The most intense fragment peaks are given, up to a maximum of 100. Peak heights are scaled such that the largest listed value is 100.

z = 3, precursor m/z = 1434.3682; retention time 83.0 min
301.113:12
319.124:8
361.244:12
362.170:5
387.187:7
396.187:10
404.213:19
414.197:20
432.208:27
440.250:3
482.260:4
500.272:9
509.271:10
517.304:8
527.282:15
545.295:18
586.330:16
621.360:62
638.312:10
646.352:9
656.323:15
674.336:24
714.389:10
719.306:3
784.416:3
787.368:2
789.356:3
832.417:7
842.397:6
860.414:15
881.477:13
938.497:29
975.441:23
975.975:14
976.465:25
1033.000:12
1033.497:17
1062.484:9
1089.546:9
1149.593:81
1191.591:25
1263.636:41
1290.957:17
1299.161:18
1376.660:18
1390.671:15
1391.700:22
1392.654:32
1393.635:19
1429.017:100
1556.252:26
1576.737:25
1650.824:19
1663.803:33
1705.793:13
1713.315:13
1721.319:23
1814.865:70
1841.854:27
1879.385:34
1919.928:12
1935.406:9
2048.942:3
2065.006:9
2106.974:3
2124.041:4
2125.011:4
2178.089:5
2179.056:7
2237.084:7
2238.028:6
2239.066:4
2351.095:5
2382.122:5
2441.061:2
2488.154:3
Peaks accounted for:
* 301.113 = b4-H2O
* 319.124 = b4
* 361.244 = y3
* 362.170 = int PYT
* 387.187 = int SDAL
* 404.213 = a5
* 414.197 = b5-H2O
* 432.208 = b5
* 527.282 = b6-H2O
* 545.295 = b6
* 621.360 = y5
* 656.323 = b7-H2O
* 674.336 = b7
* 784.416 = y6
* 832.417 = a8
* 842.397 = b8-H2O
* 860.414 = b8
* 881.477 = y7
* 938.497 = y8
* 975.441 = b9
* 975.975 = y16++
* 1033.000 = y17++
* 1033.497 = y17++ iso1
* 1062.484 = b10
* 1089.546 = y18++
* 1149.593 = y10
* 1191.591 = y20++
* 1263.636 = y11
* 1392.654 = b13
* 1556.252 = y27++
* 1576.737 = b15
* 1650.824 = y14
* 1663.803 = y29++
* 1705.793 = b16
* 1721.319 = y30++
* 1919.928 = b18
* 2065.006 = y17
* 2106.974 = b20-NH3
* 2124.041 = b20
* 2178.089 = y18
* 2237.084 = b21
* 2351.095 = b22
* 2382.122 = y20
* 2488.154 = b23
Likeliest peptide: SSSGLLEWDSKSDALETLGFLNHYQMKNPNGPYPYTLK
ID confidence: almost certain
Elemental formula: C194H290N48O61S | Mass error: +1.0 ppm | Intensity explained: 60% | Bond coverage: 24 of 37 | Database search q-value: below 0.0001 | From protein: Heterogeneous nuclear ribonucleoprotein L (Hnrnpl, Q8R081) | Position in protein: 539-576 | Neutral mass: 4300.083 Da

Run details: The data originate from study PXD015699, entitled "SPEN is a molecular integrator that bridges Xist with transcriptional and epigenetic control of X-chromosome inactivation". Sample origin: Mus musculus. The sample: material: nuclear extract; extract: GFP-trap immunoprecipitate. Peptides were produced with trypsin as the protease. Fragmentation by HCD; spectra measured on Q Exactive HF-X.